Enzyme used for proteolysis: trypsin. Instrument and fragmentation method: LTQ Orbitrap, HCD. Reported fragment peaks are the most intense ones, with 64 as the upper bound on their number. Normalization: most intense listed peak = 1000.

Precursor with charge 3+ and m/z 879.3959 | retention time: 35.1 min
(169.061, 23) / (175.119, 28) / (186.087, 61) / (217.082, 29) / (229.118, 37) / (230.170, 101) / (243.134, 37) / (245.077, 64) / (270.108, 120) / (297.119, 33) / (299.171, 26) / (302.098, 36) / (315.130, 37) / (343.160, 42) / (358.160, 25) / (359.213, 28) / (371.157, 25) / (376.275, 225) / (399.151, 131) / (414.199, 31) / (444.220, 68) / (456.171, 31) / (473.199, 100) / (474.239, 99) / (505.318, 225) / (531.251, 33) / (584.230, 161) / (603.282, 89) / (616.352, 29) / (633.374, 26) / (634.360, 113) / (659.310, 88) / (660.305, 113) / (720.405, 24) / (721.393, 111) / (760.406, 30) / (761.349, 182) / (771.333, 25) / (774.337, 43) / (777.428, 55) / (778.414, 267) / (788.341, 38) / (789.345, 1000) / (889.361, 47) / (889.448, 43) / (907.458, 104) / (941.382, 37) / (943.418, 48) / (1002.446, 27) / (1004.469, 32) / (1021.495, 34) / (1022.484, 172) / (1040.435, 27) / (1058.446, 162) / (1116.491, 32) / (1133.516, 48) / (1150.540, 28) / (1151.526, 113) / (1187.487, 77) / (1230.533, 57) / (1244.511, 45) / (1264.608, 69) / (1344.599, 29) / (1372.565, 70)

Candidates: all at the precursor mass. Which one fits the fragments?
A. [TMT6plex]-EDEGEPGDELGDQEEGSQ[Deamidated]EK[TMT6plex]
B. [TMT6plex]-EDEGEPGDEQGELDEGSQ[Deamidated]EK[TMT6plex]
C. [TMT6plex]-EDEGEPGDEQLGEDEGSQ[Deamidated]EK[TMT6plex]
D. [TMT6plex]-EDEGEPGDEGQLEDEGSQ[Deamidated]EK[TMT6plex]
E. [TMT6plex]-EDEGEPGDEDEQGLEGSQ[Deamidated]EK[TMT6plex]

[TMT6plex]-EDEGEPGDEGQLEDEGSQ[Deamidated]EK[TMT6plex], option D. Count the b and y ions that match: 14 for A, 17 for B, 16 for C, 19 for D and 14 for E.

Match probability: 0.98
Interpreted peaks: 186.09 is int. GQ, 217.08 is int. SQ[Deamidated], 230.17 is intact tag, 243.13 is int. LE, 245.08 is int. DE, 270.11 is int. PGD, 297.12 is int. EGQ-H2O, 299.17 is int. GQL, 302.10 is int. DEG, 315.13 is int. EGQ, 358.16 is int. LED, 359.21 is b1, 376.28 is y1, 399.15 is int. EPGD, 456.17 is int. PGDEG, 474.24 is b2, 505.32 is y2, 584.23 is int. PGDEGQ, 603.28 is b3, 616.35 is y3-H2O, 634.36 is y3, 660.31 is b4, 721.39 is y4, 760.41 is y5-H2O, 761.35 is a5, 771.33 is b5-H2O, 778.41 is y5, 789.35 is b5, 889.45 is y6-H2O, 907.46 is y6, 943.42 is b7, 1004.47 is y7-H2O, 1022.48 is y7, 1040.44 is b8-H2O, 1058.45 is b8, 1133.52 is y8-H2O, 1151.53 is y8, 1187.49 is b9, 1244.51 is b10, 1264.61 is y9, 1372.57 is b11